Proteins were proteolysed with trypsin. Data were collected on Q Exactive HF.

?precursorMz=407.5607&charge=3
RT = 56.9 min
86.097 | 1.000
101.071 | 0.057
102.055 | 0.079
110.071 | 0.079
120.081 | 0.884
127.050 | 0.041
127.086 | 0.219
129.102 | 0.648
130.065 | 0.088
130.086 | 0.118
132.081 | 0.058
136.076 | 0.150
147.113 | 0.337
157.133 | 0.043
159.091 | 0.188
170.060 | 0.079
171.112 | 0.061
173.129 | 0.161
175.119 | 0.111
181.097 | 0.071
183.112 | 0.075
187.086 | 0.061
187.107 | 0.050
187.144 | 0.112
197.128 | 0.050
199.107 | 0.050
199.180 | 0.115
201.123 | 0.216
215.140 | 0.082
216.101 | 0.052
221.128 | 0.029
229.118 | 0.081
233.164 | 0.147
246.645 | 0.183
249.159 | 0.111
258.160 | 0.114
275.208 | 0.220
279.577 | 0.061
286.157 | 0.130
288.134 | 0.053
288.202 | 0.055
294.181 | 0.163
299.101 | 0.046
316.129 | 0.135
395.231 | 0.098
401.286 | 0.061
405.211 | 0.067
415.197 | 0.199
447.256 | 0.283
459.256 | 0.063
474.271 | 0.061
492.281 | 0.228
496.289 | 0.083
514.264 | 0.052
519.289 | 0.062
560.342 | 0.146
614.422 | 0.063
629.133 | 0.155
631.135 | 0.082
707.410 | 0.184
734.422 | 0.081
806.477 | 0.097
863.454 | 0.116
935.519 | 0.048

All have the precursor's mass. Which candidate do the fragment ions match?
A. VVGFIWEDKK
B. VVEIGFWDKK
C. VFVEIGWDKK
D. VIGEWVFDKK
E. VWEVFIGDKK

Selected: E, VWEVFIGDKK.

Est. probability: 99%
Matched peaks: 86.097 -> imm L/I | 102.055 -> imm E | 120.081 -> imm F | 129.102 -> y1-H2O | 130.086 -> y1-NH3 | 147.113 -> y1 | 159.091 -> imm W | 171.112 -> internal IG | 187.107 -> y3-NH3^2+ | 201.123 -> internal EV-CO | 229.118 -> internal EV | 258.160 -> a2 | 275.208 -> y2 | 286.157 -> b2 | 288.134 -> internal WE-CO | 316.129 -> internal WE | 395.231 -> y7-NH3^2+ | 415.197 -> b3 | 447.256 -> y4 | 459.256 -> y8-H2O^2+ | 514.264 -> b4 | 560.342 -> y5 | 707.410 -> y6 | 806.477 -> y7 | 935.519 -> y8